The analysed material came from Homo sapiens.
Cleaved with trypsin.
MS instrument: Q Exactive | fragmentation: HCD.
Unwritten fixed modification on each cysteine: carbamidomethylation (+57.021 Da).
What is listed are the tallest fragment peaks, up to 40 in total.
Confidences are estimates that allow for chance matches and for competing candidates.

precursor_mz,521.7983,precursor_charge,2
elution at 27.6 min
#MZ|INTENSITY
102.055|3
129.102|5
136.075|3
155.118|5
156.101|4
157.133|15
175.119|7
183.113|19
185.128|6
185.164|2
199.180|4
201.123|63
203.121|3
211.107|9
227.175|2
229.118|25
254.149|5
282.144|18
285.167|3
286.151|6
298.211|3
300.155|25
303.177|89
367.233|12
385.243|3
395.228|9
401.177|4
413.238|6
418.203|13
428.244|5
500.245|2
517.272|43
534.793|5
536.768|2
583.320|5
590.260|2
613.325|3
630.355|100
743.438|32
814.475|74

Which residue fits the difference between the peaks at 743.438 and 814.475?
A residue mass of 71.037, that of alanine (A), matches the observed gap of 71.037.

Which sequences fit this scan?
EVAIIVDQR
Estimated confidence: 0.99

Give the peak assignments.
630.355 [y5], 303.177 [y2], 814.475 [y7], 201.123 [a2], 517.272 [y4], 743.438 [y6], 229.118 [b2], 300.155 [b3], 282.144 [b3-H2O], 157.133 [AI-CO internal], 418.203 [y3], 395.228 [b4-H2O], 211.107 [b2-H2O], 175.119 [y1], 286.151 [y2-NH3], 185.128 [AI internal], 413.238 [b4], 401.177 [y3-NH3], 199.180 [II-CO internal], 102.055 [a1], 385.243 [a4], 298.211 [AII internal], 285.167 [y2-H2O], 613.325 [y5-NH3], 500.245 [y4-NH3], 227.175 [II internal]